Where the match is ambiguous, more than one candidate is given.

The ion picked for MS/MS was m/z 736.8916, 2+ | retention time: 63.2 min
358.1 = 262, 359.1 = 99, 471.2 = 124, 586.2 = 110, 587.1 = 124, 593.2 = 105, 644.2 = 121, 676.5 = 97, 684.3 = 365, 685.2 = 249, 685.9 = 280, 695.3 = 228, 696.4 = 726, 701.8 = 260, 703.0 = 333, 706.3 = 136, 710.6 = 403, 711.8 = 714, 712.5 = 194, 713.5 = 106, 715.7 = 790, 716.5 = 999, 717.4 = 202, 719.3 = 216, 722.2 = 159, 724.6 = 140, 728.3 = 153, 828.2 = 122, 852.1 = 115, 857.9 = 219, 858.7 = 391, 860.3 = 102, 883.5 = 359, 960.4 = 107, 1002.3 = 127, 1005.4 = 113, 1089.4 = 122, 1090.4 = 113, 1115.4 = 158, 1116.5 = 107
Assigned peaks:
358.1 → y3
471.2 → y4
586.2 → y5
960.4 → y8
1089.4 → y9
1002.3 → b9
1115.4 → b10
1116.5 → b10 iso1
Best match: (cam)-LGGVEFNIDLPNK 0.35
Measured neutral mass: 1471.769 Da

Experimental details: Conditions of this sample: material: liver. The peptides come from proteins digested with trypsin. Which fragmentation method? CID. The fragment scans are low resolution (about ±0.5 m/z).